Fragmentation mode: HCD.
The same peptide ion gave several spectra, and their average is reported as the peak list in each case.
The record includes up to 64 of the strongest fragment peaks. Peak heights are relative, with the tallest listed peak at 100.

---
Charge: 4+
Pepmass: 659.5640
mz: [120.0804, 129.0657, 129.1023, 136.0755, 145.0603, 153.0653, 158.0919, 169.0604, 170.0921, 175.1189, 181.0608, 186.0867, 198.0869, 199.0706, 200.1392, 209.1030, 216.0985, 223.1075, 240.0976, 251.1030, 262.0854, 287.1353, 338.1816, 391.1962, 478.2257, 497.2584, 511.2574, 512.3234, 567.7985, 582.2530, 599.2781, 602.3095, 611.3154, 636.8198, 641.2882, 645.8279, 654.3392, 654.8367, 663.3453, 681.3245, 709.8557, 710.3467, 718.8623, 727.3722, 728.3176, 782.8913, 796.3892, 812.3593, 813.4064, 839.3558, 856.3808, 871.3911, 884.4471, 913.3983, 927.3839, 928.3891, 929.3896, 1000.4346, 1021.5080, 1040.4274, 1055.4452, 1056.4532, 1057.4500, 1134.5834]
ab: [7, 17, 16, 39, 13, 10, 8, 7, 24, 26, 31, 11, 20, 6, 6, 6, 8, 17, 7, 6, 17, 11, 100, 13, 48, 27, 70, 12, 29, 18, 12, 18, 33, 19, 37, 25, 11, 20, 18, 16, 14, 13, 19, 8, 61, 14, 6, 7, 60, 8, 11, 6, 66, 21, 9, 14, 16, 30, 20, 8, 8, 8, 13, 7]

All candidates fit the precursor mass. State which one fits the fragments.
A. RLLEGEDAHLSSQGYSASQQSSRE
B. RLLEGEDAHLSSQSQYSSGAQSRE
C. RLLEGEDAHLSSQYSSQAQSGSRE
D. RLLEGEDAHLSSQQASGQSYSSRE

RLLEGEDAHLSSQQASGQSYSSRE, choice D. b and y ions matched in the spectrum: 12 for A, 11 for B, 11 for C and 18 for D.

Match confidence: 99%
Peak annotations: 136.0755: immonium Y, 145.0603: internal-SG, 158.0919: internal-GQ-CO, 186.0867: internal-GQ, 198.0869: internal-SQ-H2O, 209.1030: internal-AH, 216.0985: internal-SQ, 223.1075: internal-SY-CO, 251.1030: internal-SY, 287.1353: y2-NH3, 338.1816: internal-HLS, 391.1962: y3, 478.2257: y4, 511.2574: b9^2+, 512.3234: b4, 567.7985: b10^2+, 602.3095: b11-H2O^2+, 611.3154: b11^2+, 641.2882: y5, 645.8279: b12-H2O^2+, 654.8367: b12^2+, 709.8557: b13-H2O^2+, 710.3467: b13-NH3^2+, 718.8623: b13^2+, 728.3176: y6, 782.8913: b14^2+, 796.3892: b7-NH3, 813.4064: b7, 839.3558: y7-NH3, 856.3808: y7, 884.4471: b8, 913.3983: y8, 1000.4346: y9, 1021.5080: b9, 1134.5834: b10